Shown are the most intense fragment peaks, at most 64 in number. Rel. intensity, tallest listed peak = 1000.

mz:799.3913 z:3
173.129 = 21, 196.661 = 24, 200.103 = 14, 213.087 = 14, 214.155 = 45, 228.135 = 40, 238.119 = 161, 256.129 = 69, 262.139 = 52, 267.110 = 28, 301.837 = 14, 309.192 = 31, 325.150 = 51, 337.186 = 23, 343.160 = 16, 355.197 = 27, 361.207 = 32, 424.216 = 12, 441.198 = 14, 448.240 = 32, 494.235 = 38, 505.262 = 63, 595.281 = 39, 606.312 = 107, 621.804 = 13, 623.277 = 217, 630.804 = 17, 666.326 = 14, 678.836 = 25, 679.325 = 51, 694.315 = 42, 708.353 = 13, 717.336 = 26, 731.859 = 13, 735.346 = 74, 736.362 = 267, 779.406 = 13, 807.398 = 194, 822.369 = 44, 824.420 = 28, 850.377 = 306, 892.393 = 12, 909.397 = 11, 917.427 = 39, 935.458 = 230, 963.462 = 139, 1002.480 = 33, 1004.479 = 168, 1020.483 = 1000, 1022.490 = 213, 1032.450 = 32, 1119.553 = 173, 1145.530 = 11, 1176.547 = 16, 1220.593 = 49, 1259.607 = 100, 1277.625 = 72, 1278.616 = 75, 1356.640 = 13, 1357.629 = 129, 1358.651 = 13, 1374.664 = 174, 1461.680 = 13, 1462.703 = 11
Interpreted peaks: 200.103 -> internal-AQ; 228.135 -> b2; 238.119 -> internal-PGT-H2O; 256.129 -> internal-PGT; 262.139 -> y2; 267.110 -> internal-EH; 343.160 -> internal-SPGT; 355.197 -> internal-PGTV; 361.207 -> y3; 448.240 -> y4; 494.235 -> b4; 505.262 -> y5; 595.281 -> a5; 606.312 -> y6; 623.277 -> b5; 678.836 -> y14-H2O 2+; 679.325 -> y14-NH3 2+; 708.353 -> b14-H2O 2+; 717.336 -> y7-H2O; 735.346 -> y7; 736.362 -> b6; 779.406 -> a7; 807.398 -> b7; 850.377 -> y8; 935.458 -> b8; 963.462 -> y9; 1002.480 -> y10-H2O; 1004.479 -> b9-H2O; 1020.483 -> y10; 1022.490 -> b9; 1220.593 -> y12; 1259.607 -> b12-H2O; 1374.664 -> y14
Interpretation: INEHEIAQSPGTVGLDETGSVDK
P(correct): 99%
PTMs: none; Precursor error: +0.7 ppm; Explained intensity: 79%; Cleavages seen: 17 of 22; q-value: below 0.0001; From protein: Trehalose-6-phosphate phosphatase (SMACR_07606, A0A8S9A197); Protein's organism: Sordaria macrospora; Residues whose order the peaks leave open: I1-N2, E3-H4, P10-G11, T12-V13, D22-K23

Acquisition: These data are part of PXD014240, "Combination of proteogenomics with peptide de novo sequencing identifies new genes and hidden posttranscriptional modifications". The biological material was derived from Sordaria macrospora. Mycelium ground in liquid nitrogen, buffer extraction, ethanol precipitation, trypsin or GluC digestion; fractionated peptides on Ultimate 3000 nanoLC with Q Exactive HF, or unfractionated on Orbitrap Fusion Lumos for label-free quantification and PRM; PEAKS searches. The sample: strain: R19027 (wild type); genotype: wild type; genome: PRJNA391581; material: mycelium; time: 7 days; medium: BMM liquid medium; method: trypsin digestion, pH 8. The digest was prepared with trypsin.